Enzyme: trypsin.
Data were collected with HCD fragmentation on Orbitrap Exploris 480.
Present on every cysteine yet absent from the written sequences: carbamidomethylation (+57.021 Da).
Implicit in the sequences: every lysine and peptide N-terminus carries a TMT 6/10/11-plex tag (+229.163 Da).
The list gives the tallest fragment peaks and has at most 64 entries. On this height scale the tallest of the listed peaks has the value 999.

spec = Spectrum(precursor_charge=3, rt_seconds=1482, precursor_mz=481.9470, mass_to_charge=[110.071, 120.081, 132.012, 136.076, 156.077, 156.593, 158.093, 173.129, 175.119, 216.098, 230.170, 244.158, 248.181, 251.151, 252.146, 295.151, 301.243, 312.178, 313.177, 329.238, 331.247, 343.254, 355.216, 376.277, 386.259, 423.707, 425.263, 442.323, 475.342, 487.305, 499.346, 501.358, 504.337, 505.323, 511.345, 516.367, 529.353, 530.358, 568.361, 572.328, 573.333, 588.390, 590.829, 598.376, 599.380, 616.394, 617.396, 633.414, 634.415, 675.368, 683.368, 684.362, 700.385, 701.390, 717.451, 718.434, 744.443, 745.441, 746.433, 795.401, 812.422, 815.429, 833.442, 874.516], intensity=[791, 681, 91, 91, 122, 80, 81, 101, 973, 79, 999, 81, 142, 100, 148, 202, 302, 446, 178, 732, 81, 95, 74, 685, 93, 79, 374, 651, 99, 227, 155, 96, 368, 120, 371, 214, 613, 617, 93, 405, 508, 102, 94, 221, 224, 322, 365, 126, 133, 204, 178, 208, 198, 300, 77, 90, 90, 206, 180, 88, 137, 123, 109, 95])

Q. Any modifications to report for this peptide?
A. No.

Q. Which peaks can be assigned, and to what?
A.
| m/z | ion |
|---|---|
| 175.119 | y1 +R |
| 312.178 | y2 +H |
| 156.593 | y2^2 |
| 425.263 | y3 +L |
| 572.328 | y4 +F |
| 700.385 | y5 +Q |
| 329.238 | b1 +V |
| 442.323 | b2 +L |
| 529.353 | b3 +S |
| 616.394 | b4 +S |
| 744.443 | b5 +Q |
| 158.093 | y1-NH3 |
| 295.151 | y2-NH3 |
| 683.368 | y5-NH3 |
| 511.345 | b3-H2O |
| 598.376 | b4-H2O |
| 301.243 | a1 |
| 501.358 | a3 |
| 588.390 | a4 |
| 216.098 | internal SQ |
| 251.151 | internal LH |
| 110.071 | imm H |
| 120.081 | imm F |
| 230.170 | intact tag |

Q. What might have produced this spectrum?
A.
- VLSSQQFLHR (0.99)

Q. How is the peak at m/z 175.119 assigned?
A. It is y1 at m/z 175.119: the last residue (R), charge 1+.

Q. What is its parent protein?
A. Calsyntenin-3 (CLSTN3, Q9BQT9), residues 813 to 822.

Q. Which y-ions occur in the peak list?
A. y1, y2, y3, y4 and y5.